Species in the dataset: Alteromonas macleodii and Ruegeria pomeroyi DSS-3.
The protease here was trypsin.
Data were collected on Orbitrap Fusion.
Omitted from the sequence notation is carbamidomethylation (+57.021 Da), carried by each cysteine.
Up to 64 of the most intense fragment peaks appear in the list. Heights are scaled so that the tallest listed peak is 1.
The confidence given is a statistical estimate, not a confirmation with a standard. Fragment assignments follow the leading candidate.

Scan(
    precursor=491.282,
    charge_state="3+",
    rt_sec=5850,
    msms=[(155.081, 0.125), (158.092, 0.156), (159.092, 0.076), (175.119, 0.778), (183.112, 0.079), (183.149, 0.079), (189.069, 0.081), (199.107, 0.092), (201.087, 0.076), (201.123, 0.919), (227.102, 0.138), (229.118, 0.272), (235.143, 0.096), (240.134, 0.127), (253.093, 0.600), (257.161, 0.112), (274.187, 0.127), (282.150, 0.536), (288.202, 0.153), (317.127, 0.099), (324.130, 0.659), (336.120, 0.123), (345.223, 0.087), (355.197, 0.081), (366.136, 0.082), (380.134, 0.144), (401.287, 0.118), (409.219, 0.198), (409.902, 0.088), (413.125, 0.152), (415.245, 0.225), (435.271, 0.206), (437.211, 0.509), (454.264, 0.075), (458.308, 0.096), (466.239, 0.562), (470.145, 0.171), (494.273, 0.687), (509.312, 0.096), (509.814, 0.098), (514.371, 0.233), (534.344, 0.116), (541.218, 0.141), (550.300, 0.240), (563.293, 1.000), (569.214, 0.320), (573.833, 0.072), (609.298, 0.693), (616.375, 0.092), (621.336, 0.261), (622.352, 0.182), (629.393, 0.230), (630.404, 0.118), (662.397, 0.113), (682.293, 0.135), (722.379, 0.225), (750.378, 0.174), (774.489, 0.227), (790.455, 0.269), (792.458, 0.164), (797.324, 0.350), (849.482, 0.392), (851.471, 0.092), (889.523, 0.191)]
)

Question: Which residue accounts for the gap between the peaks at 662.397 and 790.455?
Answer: Measured gap 128.058 versus residue mass 128.059: a match to glutamine (Q).

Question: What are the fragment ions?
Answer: y_1 +R at 175.119, y_2 +L at 288.202, y_3 +F at 435.271, y_4 +V at 534.344, y_5 +Q at 662.397, y_6 +Q at 790.455, y_7 +V at 889.523, y_8^2+ +K at 509.312, y_9^2+ +E at 573.833, y_10^3+ +P at 415.245, b_2 +DL at 229.118, y_1-17 at 158.092, a_2 at 201.123, internal PEK at 355.197, internal PEKV at 454.264, y_8^2+ 13C at 509.814

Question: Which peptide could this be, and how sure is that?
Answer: DLPEKVQQVFLR
Posterior probability: 99%
Looks chimeric with: DHAIIAEIDGYVR (3+), giving b_2 at 253.093, y_2 at 274.187, b_3 at 324.130, b_4 at 437.211, y_4 at 494.273, b_5 at 550.300, y_5 at 609.298, b_6 at 621.336, y_6 at 722.379, b_7 at 750.378